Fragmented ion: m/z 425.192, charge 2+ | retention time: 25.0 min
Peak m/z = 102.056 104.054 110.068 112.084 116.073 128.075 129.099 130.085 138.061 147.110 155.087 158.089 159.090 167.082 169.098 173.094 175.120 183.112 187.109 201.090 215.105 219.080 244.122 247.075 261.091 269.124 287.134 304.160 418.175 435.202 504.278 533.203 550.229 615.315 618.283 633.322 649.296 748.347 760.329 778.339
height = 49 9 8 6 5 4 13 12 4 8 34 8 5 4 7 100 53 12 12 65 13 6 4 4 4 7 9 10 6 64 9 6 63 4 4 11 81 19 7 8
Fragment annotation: immonium E 102.056; immonium M 104.054; a2 173.094; y1 175.120; b2 201.090; internal-DM-28 219.080; internal-DM 247.075; internal-ME 261.091; y2-17 287.134; y2 304.160; y3-17 418.175; y3 435.202; y4-17 533.203; y4 550.229; y5 649.296; y6-18 760.329; y6 778.339
Peptide matches:
1. AEVDMER [99%]
Modifications: none
Calculated monoisotopic mass: 848.3698 Da
Bond coverage: 6 of 6
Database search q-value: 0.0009
Precursor neutral mass: 848.369 Da

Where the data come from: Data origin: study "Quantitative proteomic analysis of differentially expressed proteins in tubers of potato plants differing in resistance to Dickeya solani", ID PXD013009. The origin of the sample is Solanum tuberosum. Conditions of this sample: material: tuber tissue. The sample was digested using trypsin. Spectra from Q Exactive.